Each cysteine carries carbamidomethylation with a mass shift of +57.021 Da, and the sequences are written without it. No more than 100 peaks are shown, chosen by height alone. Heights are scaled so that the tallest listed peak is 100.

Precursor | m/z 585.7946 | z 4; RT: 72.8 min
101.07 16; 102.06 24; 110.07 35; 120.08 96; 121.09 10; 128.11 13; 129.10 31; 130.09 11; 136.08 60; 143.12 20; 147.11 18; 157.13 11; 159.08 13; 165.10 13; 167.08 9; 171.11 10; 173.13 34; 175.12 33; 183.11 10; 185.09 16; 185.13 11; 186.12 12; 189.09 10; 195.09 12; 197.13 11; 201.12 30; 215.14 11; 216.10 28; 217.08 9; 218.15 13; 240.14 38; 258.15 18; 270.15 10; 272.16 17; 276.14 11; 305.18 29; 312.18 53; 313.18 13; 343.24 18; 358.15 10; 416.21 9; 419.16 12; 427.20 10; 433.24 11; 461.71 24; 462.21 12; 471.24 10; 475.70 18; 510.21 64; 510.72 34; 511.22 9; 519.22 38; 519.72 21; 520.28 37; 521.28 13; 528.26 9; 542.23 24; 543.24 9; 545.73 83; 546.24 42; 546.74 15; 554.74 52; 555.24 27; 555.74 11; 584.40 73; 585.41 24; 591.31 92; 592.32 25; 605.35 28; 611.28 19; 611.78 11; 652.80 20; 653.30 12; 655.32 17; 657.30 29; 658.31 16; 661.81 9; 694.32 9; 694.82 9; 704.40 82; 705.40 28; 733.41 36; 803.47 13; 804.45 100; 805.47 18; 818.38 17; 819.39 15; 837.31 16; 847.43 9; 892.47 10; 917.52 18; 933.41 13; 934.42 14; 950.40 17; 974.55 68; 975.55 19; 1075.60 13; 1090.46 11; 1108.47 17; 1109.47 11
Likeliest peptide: SEHSHSN[Deamidated]GISALTTNVLASQSAK, 90%
Modifications: deamidation on N7
Calculated mass: 2339.1353 Da
Precursor mass error: +6.0 ppm
Matched intensity: 50%
Source protein: Cytochrome b-c1 complex reductase subunit, mitochondrial (COR1, A0A1D8PP59)
Measured neutral mass: 2339.149 Da
Order taken from the database: S1-E2, H3-G8, T14-N15
Fragment matches: 147.11 y1, 218.15 y2, 305.18 y3, 433.24 y4, 520.28 y5, 591.31 y6, 704.40 y7, 803.47 y8, 217.08 b2, 837.31 b8, 419.16 b8++, 950.40 b9, 475.70 b9++, 519.22 b10++, 1108.47 b11, 554.74 b11++, 611.28 b12++, 661.81 b13++, 129.10 y1-H2O, 130.09 y1-NH3, 201.12 y2-NH3, 416.21 y4-NH3, 510.21 b10-H2O++, 1090.46 b11-H2O, 545.73 b11-H2O++, 652.80 b13-H2O++, 189.09 a2, 240.14 internal GIS-H2O, 258.15 internal GIS, 272.16 internal ISA, 101.07 imm. Q, 102.06 imm. E, 110.07 imm. H, 510.72 b10-H2O++ isotope, 511.22 b10-H2O++ 2nd isotope, 519.72 b10++ isotope, 521.28 y5 isotope, 546.24 b11-H2O++ isotope, 546.74 b11-H2O++ 2nd isotope, 555.24 b11++ isotope, 555.74 b11++ 2nd isotope, 592.32 y6 isotope, 611.78 b12++ isotope, 653.30 b13-H2O++ isotope, 705.40 y7 isotope, 1109.47 b11 isotope

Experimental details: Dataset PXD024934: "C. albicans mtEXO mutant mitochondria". The origin of the sample is Candida albicans. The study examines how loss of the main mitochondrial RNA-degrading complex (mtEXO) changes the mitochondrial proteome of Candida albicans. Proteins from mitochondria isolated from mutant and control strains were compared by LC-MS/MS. The sample: material: isolated mitochondria; extract: FASP trypsin digest. The proteins underwent trypsin digestion. Spectra were recorded on LTQ Orbitrap Elite using HCD fragmentation.